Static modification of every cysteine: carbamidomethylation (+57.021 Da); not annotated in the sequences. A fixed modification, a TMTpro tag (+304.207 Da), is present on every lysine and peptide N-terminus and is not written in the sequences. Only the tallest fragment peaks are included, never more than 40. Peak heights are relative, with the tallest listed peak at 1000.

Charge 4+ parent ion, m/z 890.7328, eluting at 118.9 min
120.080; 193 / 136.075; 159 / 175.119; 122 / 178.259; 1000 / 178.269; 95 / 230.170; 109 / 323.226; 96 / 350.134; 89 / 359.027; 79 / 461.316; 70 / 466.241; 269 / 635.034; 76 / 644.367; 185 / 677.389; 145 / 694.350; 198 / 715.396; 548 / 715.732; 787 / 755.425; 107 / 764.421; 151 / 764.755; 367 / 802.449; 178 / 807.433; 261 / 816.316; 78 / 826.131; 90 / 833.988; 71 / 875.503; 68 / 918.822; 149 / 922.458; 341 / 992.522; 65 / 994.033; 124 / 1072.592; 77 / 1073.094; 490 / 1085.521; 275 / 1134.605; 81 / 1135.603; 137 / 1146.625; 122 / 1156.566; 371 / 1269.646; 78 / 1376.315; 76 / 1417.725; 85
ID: RPWFAGDKVTYVDFLAYDILDQYR (90%)
Error: +6.3 ppm; Explained intensity: 56%; Backbone bonds with an ion: 11 of 23; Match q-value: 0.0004; Observed mass: 3558.902 Da; Stretches of unproven order: P2-D7, K8-D13, L20-D21, Q22-Y23
Fragment matches: 715.732 b13^3 M+1, 715.396 b13^3, 1156.566 y9, 764.755 b14^3 M+1, 922.458 y7, 1085.521 y8, 466.241 y3, 807.433 y6, 694.350 y5, 120.080 immonium F, 136.075 immonium Y, 764.421 b14^3, 175.119 y1, 350.134 AYD internal, 1134.605 b7, 1269.646 y10, 1072.592 b13^2, 461.316 b1, 875.503 b10-NH3^2

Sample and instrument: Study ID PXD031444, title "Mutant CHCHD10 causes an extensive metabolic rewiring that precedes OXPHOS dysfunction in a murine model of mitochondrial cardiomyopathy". The sample is from Mus musculus. Sample details: material: heart. The proteins underwent trypsin digestion. The instrument in this experiment was Orbitrap Fusion Lumos; ions were fragmented by HCD.